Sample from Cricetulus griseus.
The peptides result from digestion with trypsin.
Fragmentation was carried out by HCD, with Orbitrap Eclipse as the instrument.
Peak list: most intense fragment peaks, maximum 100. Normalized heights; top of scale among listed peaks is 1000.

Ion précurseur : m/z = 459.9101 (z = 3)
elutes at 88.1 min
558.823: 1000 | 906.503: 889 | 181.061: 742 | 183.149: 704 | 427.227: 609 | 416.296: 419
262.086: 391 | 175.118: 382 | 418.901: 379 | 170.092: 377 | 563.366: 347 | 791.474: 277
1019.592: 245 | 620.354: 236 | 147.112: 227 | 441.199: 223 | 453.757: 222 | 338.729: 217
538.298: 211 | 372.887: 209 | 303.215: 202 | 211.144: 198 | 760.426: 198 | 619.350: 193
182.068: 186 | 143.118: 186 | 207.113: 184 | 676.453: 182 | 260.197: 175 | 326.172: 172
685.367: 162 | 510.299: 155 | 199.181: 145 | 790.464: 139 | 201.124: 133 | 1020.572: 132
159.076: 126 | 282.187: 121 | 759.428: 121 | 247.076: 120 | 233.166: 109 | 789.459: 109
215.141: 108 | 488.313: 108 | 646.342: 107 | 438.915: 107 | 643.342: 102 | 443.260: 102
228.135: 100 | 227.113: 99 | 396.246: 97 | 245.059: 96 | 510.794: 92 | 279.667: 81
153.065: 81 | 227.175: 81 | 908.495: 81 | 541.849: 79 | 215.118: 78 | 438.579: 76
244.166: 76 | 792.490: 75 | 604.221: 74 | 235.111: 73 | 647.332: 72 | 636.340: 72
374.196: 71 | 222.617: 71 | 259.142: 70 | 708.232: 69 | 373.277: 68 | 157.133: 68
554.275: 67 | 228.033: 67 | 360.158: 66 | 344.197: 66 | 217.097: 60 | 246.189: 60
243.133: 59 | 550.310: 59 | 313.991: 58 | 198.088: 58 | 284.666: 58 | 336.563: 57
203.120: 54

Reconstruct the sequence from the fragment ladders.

For precursor m/z 459.9101 and charge 3+: neutral mass 1376.708 Da.

y-ion series, C-terminus onward, starting at 19.018 (water plus a proton):
y1 175.118: +156.100 = R
y2 303.215: +128.097 = K
y3 416.296: +113.081 = L/I
y4 563.366: +147.070 = F
y5 676.453: +113.087 = L/I
y6 791.474: +115.021 = D
y7 906.503: +115.029 = D
y8 1019.592: +113.089 = L/I
Remainder from the last y ion to MH+: 358.12 = an unresolved gap

From these steps alone: <gap 358.12>LDDLFLKR. Read L as L or I.

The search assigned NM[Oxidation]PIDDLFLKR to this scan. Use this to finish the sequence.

358.12 = NM[Oxidation]P (calculated 358.131)
Its calculated mass is 1376.712 Da, and the precursor gives 1376.708.

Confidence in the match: firm
Annotated peaks: 175.118 (y1), 303.215 (y2), 416.296 (y3), 563.366 (y4), 282.187 (y4++), 676.453 (y5), 338.729 (y5++), 791.474 (y6), 396.246 (y6++), 906.503 (y7), 453.757 (y7++), 1019.592 (y8), 510.299 (y8++), 558.823 (y9++), 372.887 (y9+++), 262.086 (b2), 550.310 (y9-NH3++), 198.088 (b2-CH4SO), 245.059 (b2-NH3), 438.579 (prec-CH4SO+++), 326.172 (int(PID)), 441.199 (int(PIDD)), 438.915 (prec-CH4SO+++ M+1)